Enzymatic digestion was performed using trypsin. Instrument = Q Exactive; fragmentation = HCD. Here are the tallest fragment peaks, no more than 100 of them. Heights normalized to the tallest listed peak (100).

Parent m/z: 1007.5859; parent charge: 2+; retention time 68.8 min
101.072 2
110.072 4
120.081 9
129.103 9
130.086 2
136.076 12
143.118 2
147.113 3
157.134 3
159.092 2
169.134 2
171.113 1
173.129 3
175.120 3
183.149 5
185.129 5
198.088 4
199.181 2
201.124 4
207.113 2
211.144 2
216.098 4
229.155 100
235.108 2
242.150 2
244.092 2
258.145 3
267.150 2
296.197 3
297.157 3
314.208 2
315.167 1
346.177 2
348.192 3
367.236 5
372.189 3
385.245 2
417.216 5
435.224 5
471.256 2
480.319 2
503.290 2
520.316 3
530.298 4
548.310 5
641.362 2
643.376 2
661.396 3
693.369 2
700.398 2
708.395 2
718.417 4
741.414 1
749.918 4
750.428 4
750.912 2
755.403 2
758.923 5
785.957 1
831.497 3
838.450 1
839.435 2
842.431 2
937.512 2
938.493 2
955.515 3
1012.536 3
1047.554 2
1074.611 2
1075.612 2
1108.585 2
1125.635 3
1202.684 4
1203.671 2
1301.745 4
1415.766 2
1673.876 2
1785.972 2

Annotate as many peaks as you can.
101.072 (imm Q), 136.076 (imm Y), 143.118 (int. LG-CO), 157.134 (a2), 171.113 (int. LG), 173.129 (int. SL-CO), 185.129 (b2), 198.088 (int. NT-H2O), 201.124 (int. SL), 207.113 (int. AY-CO), 211.144 (y2-H2O), 216.098 (int. NT), 229.155 (y2), 235.108 (int. AY), 244.092 (int. DQ), 258.145 (int. TVG), 296.197 (int. SLL-H2O), 297.157 (int. VNT-H2O), 314.208 (int. SLL), 315.167 (int. VNT), 348.192 (b3), 367.236 (int. VGIP), 372.189 (int. KDQ), 417.216 (b4-H2O), 435.224 (b4), 471.256 (int. KDQV), 520.316 (a5), 530.298 (b5-H2O), 548.310 (b5), 643.376 (b6-H2O), 661.396 (b6), 700.398 (b7-H2O), 708.395 (b13++), 718.417 (b7), 749.918 (b14-H2O++), 758.923 (b14++), 831.497 (b8), 1074.611 (b10), 1075.612 (b10 isotope), 1202.684 (b11), 1301.745 (b12)

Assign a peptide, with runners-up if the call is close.
IAYSLLGLKDQVNTVGIPI
Posterior probability: 0.99
Close rivals: -

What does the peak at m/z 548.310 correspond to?
That peak, m/z 548.310, is b5: the first 5 residues (IAYSL), charge 1+.

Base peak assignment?
m/z 229.155: y2, the last 2 residues (PI), charge 1+.